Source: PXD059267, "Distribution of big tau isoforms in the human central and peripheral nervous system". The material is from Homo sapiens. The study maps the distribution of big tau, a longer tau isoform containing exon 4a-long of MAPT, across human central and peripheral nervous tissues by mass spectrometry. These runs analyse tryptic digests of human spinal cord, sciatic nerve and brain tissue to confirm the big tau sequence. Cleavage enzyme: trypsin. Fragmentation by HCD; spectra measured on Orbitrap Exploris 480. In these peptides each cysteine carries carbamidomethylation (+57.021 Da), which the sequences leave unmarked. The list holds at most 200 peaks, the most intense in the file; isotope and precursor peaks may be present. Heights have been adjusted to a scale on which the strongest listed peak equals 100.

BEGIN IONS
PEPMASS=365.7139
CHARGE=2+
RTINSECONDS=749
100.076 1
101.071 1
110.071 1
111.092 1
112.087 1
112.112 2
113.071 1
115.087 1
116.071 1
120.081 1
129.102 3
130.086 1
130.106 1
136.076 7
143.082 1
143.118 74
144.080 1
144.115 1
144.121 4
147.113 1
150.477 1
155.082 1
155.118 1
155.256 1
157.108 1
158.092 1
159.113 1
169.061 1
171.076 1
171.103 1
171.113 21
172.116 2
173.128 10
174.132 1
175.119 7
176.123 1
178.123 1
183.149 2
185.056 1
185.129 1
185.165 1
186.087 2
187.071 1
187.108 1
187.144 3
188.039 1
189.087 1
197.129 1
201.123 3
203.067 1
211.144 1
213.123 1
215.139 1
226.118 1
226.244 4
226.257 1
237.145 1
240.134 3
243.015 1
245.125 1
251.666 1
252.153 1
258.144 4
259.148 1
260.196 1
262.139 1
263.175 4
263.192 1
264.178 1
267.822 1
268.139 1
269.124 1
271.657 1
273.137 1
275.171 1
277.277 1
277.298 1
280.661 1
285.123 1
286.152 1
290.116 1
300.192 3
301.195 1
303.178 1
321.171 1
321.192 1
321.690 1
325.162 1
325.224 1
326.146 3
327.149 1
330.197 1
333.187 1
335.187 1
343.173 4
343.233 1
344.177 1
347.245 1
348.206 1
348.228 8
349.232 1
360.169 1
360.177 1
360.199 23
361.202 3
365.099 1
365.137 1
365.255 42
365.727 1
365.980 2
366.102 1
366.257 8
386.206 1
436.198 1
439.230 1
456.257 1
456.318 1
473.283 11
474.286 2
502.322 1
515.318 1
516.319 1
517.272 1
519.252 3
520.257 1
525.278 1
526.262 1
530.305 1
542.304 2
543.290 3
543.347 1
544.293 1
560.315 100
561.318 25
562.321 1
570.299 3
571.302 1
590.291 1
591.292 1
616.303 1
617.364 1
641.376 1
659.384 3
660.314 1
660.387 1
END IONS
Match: AVSLGQR
Confidence: almost certain
PTMs: none | Elemental formula: C30H55N11O10 | Share of listed intensity explained: 70% | Neutral mass: 729.413 Da | Specificity: one end was not made by the enzyme | Residues whose order the peaks leave open: none
Peak identities:
ion	m/z
y1 +R	175.119
y2 +Q	303.178
y3 +G	360.199
y4 +L	473.283
y4^2	237.145
y5 +S	560.315
y5^2	280.661
y6 +V	659.384
y6^2	330.197
b2 +AV	171.113
b3 +S	258.144
y1-18	157.108
y1-17	158.092
y2-17	286.152
y3-17	343.173
y4-17	456.257
y5-18	542.304
y5-17	543.290
y5-18^2	271.657
y6-18	641.376
y6-18^2	321.192
b3-18	240.134
a2	143.118
int VS-28	159.113
int SL-28	173.128
int GQ	186.087
int VS	187.108
int SL	201.123
int VSL	300.192
int SLGQ	386.206
imm. Q	101.071
imm. R-17	112.087
a2 M+1	144.121
b2 M+1	172.116
int SL-28 M+1	174.132
y1 M+1	176.123
b3 M+1	259.148
int VSL M+1	301.195
y3-17 M+1	344.177
y3 M+1	361.202
y4 M+1	474.286
y5-17 M+1	544.293
y5 M+1	561.318
y5 M+2	562.321
y6 M+1	660.387